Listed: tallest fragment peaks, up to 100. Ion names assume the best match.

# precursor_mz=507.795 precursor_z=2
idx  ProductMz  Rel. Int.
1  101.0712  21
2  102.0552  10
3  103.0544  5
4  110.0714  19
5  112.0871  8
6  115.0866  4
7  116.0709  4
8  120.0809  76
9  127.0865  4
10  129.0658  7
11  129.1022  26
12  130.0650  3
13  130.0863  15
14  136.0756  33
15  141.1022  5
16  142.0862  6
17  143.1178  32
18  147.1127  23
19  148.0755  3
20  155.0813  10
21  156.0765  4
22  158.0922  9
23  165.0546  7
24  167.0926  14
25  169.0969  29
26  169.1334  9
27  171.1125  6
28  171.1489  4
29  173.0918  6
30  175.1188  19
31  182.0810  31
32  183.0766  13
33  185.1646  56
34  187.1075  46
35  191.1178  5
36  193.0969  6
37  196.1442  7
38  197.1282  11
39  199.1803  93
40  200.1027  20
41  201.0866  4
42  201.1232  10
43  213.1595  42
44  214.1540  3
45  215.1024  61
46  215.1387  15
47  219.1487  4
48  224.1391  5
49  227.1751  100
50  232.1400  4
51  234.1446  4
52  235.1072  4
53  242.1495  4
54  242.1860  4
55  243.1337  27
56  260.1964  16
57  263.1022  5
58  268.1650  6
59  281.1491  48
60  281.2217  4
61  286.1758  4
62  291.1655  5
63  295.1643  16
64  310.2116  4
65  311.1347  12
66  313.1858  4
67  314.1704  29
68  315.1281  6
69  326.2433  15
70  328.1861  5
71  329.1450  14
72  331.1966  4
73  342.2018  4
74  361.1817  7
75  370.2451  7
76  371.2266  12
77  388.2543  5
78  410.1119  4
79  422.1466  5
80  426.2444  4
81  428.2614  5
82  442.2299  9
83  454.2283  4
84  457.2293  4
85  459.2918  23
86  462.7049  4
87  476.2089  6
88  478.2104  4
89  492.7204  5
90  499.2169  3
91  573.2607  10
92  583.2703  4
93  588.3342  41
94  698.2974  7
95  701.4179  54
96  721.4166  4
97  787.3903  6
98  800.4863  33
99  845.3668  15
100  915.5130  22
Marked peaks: 101.0712 immonium Q | 102.0552 immonium E | 129.1022 y1-H2O | 130.0863 y1-NH3 | 147.1127 y1 | 187.1075 a2 | 215.1024 b2 | 242.1860 y2-H2O | 260.1964 y2 | 286.1758 a3 | 311.1347 internal-EAQ-H2O | 313.1858 internal-AQL | 314.1704 b3 | 328.1861 internal-DVL | 329.1450 internal-EAQ | 342.2018 internal-VLE | 370.2451 y3-H2O | 371.2266 y3-NH3 | 388.2543 y3 | 442.2299 internal-LEAQ | 457.2293 internal-DVLE | 459.2918 y4 | 588.3342 y5 | 701.4179 y6 | 800.4863 y7 | 915.5130 y8
Sequence: VDVLEAQLK (near certain)
Mods: none
Chemical formula: C45H79N11O15
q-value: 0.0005
Precursor neutral mass: 1013.575 Da
Order taken from the database: none
Likely interfering peptide: GLFDEYGSK (2+, m/z 508.24): 171.1125 b2 | 234.1446 y2 | 291.1655 y3 | 454.2283 y4 | 583.2703 y5 | 698.2974 y6 | 845.3668 y7

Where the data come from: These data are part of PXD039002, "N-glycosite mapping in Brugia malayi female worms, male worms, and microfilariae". The sample is from Brugia malayi. Conditions of this sample: material: microfilariae; time: microfilariae; treatment: PNGase F deglycosylation in 18O water; extract: total tryptic peptides (no enrichment). Enzyme: trypsin. Spectra were acquired by HCD fragmentation; the instrument was Q Exactive.